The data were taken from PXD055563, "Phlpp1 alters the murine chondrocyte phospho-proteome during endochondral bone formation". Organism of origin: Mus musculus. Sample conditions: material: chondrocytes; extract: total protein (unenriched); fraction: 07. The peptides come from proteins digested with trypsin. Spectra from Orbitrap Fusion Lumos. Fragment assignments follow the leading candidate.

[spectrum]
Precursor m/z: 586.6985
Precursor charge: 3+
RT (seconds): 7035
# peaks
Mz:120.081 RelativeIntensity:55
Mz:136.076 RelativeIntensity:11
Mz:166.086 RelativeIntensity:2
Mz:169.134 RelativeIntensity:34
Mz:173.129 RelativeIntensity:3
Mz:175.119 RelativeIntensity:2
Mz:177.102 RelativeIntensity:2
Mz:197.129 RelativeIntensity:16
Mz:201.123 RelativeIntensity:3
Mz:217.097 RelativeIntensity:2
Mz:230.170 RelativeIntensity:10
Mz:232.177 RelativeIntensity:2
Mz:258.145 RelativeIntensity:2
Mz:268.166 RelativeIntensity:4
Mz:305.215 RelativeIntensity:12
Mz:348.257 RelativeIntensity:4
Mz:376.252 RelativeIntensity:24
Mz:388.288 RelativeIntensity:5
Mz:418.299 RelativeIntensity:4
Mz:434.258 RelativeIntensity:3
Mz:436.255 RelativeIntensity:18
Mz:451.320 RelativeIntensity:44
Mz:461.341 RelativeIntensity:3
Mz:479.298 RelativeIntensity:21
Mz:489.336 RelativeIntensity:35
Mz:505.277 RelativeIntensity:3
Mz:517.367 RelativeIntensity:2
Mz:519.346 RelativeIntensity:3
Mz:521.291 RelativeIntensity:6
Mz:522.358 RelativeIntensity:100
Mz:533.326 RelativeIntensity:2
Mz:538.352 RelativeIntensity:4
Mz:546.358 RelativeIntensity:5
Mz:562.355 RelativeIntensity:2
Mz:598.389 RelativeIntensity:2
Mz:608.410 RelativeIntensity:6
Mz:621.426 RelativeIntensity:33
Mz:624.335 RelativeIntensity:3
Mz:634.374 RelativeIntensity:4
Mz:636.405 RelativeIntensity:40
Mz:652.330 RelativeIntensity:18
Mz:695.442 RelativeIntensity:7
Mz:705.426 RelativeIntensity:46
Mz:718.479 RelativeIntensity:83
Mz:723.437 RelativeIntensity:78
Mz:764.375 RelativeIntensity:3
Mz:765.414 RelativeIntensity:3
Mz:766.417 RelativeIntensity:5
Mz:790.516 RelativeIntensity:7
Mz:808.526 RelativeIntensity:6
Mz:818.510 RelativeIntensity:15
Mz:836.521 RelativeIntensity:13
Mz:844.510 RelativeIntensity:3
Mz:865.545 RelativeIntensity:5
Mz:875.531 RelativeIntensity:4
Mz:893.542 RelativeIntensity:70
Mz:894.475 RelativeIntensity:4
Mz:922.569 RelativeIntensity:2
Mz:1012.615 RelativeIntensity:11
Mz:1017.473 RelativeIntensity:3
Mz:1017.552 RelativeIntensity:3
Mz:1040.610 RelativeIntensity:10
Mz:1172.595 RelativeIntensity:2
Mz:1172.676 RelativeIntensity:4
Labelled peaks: 451.320 [y1]; 522.358 [y2]; 621.426 [y3]; 718.479 [y4]; 865.545 [y5]; 922.569 [y6]; 376.252 [b1]; 489.336 [b2]; 636.405 [b3]; 723.437 [b4]; 836.521 [b5]; 893.542 [b6]; 1040.610 [b7]; 705.426 [b4-H2O]; 818.510 [b5-H2O]; 875.531 [b6-H2O]; 348.257 [a1]; 461.341 [a2]; 608.410 [a3]; 695.442 [a4]; 808.526 [a5]; 1012.615 [a7]; 169.134 [PV-CO internal]; 173.129 [SI-CO internal]; 197.129 [PV internal]; 201.123 [SI internal]; 258.145 [SIG internal]; 268.166 [PVA internal]; 120.081 [immonium F]; 305.215 [intact tag]
Top candidate: [TMTpro]-ALFSIGFPVAK[TMTpro] (confidence 0.99)
Chemical formula: C73[13C]14H138N14[15N]4O19; Precursor mass error: -0.0 ppm; Cleavages seen: 10 of 10; Neutral mass: 1757.074 Da